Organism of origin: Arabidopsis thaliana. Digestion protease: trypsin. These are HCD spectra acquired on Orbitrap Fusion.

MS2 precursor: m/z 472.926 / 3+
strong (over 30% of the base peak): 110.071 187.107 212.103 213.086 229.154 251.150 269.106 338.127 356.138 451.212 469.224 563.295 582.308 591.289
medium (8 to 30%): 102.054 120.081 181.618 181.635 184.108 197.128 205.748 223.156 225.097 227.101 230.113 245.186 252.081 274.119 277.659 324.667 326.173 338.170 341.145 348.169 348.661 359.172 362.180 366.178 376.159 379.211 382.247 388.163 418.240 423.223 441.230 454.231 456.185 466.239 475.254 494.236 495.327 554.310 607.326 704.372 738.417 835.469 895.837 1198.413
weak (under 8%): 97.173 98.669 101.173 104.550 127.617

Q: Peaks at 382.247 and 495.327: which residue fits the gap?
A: The gap comes to 113.080. The residue that fits is leucine or isoleucine (L/I), residue mass 113.084.

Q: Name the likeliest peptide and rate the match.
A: MHSLLPDQLHIL
Probability: 0.99

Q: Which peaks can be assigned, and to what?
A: 245.19 y2, 382.25 y3, 495.33 y4, 738.42 y6, 835.47 y7, 418.24 y7²⁺, 269.11 b2, 356.14 b3, 469.22 b4, 582.31 b5, 338.13 b3-H2O, 451.21 b4-H2O, 441.23 a4, 554.31 a5, 326.17 int(LPD), 341.15 int(PDQ), 379.21 int(QLH), 454.23 int(LPDQ), 494.24 int(DQLH), 591.29 int(PDQLH), 704.37 int(PDQLHI), 110.07 immonium H

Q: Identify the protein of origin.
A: Alpha-dioxygenase 1 (DOX1, Q9SGH6), residues 388 to 399.

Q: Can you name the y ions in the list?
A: y2, y3, y4, y6 and y7.

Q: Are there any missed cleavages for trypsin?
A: No site was missed.

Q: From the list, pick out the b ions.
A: b2, b3, b4 and b5.